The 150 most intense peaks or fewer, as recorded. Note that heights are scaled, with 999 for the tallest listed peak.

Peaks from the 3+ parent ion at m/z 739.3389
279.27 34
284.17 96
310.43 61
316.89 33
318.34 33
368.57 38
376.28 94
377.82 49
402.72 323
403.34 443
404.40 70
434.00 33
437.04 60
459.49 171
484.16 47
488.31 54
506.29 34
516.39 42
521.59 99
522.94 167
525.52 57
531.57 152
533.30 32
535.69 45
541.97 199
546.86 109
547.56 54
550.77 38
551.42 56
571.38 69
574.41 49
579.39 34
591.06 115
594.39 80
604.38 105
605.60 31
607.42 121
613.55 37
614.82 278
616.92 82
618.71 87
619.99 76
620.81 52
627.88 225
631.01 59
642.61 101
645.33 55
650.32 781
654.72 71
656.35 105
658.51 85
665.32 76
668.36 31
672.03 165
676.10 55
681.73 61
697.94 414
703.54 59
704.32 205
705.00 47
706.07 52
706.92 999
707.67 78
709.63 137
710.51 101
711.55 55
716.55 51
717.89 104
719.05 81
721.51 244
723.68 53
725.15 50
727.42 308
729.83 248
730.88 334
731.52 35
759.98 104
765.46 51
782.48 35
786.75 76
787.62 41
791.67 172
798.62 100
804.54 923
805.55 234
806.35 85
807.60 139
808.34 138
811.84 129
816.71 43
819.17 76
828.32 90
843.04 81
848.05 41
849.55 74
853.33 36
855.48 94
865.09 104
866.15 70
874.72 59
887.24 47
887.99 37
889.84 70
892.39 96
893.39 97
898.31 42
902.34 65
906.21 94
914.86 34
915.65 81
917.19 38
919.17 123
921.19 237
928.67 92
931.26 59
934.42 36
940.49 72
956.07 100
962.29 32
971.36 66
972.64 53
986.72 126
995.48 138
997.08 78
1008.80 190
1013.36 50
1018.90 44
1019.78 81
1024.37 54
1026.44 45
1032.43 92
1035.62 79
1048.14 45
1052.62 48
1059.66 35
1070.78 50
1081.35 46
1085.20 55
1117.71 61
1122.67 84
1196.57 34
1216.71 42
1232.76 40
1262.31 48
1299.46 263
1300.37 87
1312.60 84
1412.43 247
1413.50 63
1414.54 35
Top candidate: GDTFSC[+47.9847]M[+15.9949]VGHEALPLAFTQK, favoured, 65%
Measured neutral mass: 2214.995 Da
Fragment assignments: 376.28 [y3], 804.54 [y7], 402.72 [y7 2+], 627.88 [y11 2+], 656.35 [y12 2+], 614.82 [b11 2+], 1299.46 [b12], 650.32 [b12 2+], 1412.43 [b13], 706.92 [b13 2+], 811.84 [b15 2+], 921.19 [b17 2+], 697.94 [b13-H2O 2+], 805.55 [y7 isotope], 1300.37 [b12 isotope], 1413.50 [b13 isotope]

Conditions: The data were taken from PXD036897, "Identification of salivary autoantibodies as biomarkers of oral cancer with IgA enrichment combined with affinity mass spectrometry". Sample from Homo sapiens. Recorded for this sample: run type: fraction series; strain: OECM-1 and SCC4 cell lysate (mixed); material: antigens immunoprecipitated with salivary IgA; treatment: pull-down with pooled salivary IgA (peptide M beads); extract: SDS-PAGE in-gel tryptic digest; fraction: gel slice 05. The peptides come from proteins digested with trypsin. The spectra come from LTQ Orbitrap XL, and fragmentation was by CID. The fragment scans are low resolution (about ±0.5 m/z).